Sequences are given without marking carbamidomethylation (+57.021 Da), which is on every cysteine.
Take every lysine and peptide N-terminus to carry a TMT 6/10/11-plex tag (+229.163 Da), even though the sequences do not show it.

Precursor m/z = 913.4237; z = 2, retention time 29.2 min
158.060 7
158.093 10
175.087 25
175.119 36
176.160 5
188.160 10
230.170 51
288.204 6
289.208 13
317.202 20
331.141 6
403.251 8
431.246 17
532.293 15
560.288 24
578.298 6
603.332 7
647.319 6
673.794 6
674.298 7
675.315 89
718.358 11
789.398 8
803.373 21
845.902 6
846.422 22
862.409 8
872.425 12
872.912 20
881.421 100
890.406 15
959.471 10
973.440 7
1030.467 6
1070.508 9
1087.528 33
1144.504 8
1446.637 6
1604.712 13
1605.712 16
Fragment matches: y1 at 175.119; y2 at 288.204; y6 at 789.398; b1 at 317.202; b2 at 431.246; b3 at 560.288; b4 at 675.315; b5 at 803.373; b6 at 890.406; y1-NH3 at 158.093; y8-CH4SO at 959.471; y9-CH4SO at 1087.528; b7-CH4SO at 973.440; b8-CH4SO at 1030.467; b9-CH4SO at 1144.504; a1 at 289.208; a2 at 403.251; a3 at 532.293; a4 at 647.319; a6 at 862.409; prec-CH4SO++ at 881.421; internal W[Oxidation]Q at 331.141; whole tag at 230.170
Candidates:
  SNEDQSM[Oxidation]GNW[Oxidation]QIR (confidence 0.70)
Observed mass: 1824.833 Da

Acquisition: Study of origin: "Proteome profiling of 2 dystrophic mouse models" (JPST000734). The origin of the sample is Mus musculus. Conditions of this sample: strain: C57BL/6 background; material: tibialis anterior muscle; health: mixed: healthy and Duchenne muscular dystrophy models; time: 16 weeks of age; multiplexed genotypes: wild type, mdx, mdx52 (3 mice each); fraction: IEF fraction 32. Digestion protease: trypsin. The instrument in this experiment was Q Exactive; ions were fragmented by HCD.